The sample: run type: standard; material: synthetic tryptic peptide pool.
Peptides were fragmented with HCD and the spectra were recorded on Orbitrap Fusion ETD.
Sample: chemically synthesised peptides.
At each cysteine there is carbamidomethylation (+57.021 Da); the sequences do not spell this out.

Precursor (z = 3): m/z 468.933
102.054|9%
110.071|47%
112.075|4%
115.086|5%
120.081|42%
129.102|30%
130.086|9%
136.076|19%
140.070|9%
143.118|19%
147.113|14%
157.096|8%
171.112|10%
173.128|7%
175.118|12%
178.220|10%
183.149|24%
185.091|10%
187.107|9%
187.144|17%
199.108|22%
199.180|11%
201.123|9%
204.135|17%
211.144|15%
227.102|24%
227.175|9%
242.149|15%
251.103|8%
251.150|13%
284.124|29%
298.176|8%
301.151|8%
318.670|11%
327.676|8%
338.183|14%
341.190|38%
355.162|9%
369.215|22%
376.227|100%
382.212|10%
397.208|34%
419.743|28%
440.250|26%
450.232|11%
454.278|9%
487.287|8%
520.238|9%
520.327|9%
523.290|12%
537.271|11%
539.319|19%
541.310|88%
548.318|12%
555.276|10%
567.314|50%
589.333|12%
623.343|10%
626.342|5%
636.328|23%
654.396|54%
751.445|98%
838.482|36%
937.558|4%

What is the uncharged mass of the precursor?
1403.777 Da, which is the difference m/z − 1.00728 multiplied by 3.

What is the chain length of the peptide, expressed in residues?
Number of residues: 14.

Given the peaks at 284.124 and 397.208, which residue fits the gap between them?
Gap of 113.084 observed, consistent with residue mass 113.084 for leucine or isoleucine (L/I).

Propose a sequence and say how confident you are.
PEGIAVSPLSLHGK - 99%

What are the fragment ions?
y1	147.113
y2	204.135
y3	341.190
y4	454.278
y5	541.310
y6	654.396
y7	751.445
y7 2+	376.227
y8	838.482
y8 2+	419.743
b2	227.102
b3	284.124
b4	397.208
b6	567.314
y1-H2O	129.102
y1-NH3	130.086
y2-NH3	187.107
b5-H2O	450.232
b7-H2O	636.328
a2	199.108
a4	369.215
a6	539.319
internal-GI-CO	143.118
internal-SP-CO	157.096
internal-GI	171.112
internal-LS-CO	173.128
internal-PL-CO	183.149
internal-SP	185.091
internal-LS	201.123
internal-PL	211.144
internal-GIA	242.149
internal-LH	251.150
internal-SPL	298.176
internal-SLH	338.183
internal-PLSLH	548.318
E immonium	102.054
H immonium	110.071

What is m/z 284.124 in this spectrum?
The annotation at m/z 284.124 is b3, which stands for the first 3 residues (PEG), charge 1+.

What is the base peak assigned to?
Identity of m/z 376.227: y7 2+ - the last 7 residues (PLSLHGK), charge 2+.